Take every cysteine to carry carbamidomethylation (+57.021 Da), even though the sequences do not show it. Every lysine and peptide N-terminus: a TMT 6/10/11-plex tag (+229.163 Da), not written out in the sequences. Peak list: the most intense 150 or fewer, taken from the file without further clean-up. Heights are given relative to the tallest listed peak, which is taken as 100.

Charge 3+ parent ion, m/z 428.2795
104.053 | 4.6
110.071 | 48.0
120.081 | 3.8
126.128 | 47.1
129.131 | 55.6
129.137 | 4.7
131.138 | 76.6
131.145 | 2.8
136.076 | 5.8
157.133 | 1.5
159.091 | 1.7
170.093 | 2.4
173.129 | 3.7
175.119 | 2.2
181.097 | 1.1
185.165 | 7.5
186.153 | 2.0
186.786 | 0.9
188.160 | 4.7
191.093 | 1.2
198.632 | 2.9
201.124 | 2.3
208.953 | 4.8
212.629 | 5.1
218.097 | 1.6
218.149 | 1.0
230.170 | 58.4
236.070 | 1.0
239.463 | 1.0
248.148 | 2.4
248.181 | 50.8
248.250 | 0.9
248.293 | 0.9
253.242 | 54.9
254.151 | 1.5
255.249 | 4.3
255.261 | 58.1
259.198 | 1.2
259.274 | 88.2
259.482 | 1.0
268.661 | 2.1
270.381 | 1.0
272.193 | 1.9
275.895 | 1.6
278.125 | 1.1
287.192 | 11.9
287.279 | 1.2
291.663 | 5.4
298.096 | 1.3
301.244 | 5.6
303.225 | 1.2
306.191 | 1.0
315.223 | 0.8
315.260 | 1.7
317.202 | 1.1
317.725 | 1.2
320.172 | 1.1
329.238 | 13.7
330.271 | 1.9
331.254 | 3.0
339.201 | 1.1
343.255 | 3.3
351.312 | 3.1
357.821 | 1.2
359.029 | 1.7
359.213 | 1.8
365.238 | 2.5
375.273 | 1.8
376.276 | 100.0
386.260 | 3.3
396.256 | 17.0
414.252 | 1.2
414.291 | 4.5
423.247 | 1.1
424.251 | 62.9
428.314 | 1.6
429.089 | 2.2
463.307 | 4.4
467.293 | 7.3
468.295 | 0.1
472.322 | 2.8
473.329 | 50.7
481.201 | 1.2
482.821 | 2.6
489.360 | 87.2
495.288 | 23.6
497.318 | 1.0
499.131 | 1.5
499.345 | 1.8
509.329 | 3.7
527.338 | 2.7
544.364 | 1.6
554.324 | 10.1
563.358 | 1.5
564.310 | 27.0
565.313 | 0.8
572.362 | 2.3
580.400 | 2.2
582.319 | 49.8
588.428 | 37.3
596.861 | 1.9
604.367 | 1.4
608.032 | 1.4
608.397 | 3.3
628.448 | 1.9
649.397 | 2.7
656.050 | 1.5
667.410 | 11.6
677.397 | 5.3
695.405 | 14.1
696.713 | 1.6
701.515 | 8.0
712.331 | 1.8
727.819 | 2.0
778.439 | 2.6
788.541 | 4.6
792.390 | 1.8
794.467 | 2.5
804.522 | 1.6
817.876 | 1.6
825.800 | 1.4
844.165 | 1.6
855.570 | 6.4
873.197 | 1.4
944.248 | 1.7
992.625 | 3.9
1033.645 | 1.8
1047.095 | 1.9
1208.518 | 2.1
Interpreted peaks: 376.28 y1 +K, 489.36 y2 +I, 588.43 y3 +V, 701.52 y4 +L, 788.54 y5 +S, 287.19 b1 +G, 424.25 b2 +H, 212.63 b2^2, 495.29 b3 +A, 248.15 b3^2, 582.32 b4 +S, 291.66 b4^2, 695.41 b5 +L, 794.47 b6 +V, 386.26 y5-NH3^2, 564.31 b4-H2O, 677.40 b5-H2O, 339.20 b5-H2O^2, 259.20 a1, 396.26 a2, 467.29 a3, 554.32 a4, 667.41 a5, 173.13 SL-CO internal, 201.12 SL internal, 110.07 imm. H, 230.17 tag ion, 126.13 reporter, 129.13 reporter, 129.14 reporter, 131.14 reporter, 131.15 reporter, 468.30 a3 isotope, 565.31 b4-H2O isotope
Sequence: GHASLVIK, near certain
Modifications: only the fixed ones | Molecular formula: C53[13C]8H105N13[15N]2O14 | Share of listed intensity explained: 61% | Bonds covered: 7 of 7 | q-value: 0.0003 | Observed mass: 1281.817 Da | Residues whose order the peaks leave open: none

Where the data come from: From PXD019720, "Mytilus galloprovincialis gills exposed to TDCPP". Taxon: Mytilus galloprovincialis. Mediterranean mussels were exposed for 7 and 28 days to seawater (control), an acetone solvent control, or 10 µg/L of the flame retardant TDCPP, and their gill proteomes were compared. Gill protein pools from the six treatments were labelled with TMT 6-plex, with one pool per treatment in each of three multiplexed experiments. Each experiment was split into eight high-pH reversed-phase fractions. Sample details: run type: fraction series; material: gills; mixed conditions: control, solvent control (acetone) and TDCPP 10 µg/L at 7 and 28 days; extract: high pH reversed-phase peptide fraction; fraction: fraction 8. Protein cleavage by trypsin. Spectra from LTQ Orbitrap Elite.